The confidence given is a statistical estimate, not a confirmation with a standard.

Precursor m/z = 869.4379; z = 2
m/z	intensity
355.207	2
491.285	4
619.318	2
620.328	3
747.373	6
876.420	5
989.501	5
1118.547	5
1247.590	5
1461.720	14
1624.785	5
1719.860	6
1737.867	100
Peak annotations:
mz,ion
355.207,y3
491.285,b3
619.318,y5
620.328,b4
747.373,y6
876.420,y7
989.501,y8
1118.547,y9
1247.590,y10
1461.720,y11
1624.785,y12
1737.867,prec
Peptide call: LYK[hydroxyisobutyryl]EELEQTYHAK - 0.90
Error: -0.5 ppm
Bonds covered: 9 of 12
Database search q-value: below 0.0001
Neutral mass: 1736.861 Da

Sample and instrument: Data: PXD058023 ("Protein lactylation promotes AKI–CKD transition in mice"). Biological source: Mus musculus. Sample details: material: kidney. Protease used: trypsin. MS used: timsTOF Pro. Where isotope peaks gave a fragment's charge, it was converted to its singly charged m/z.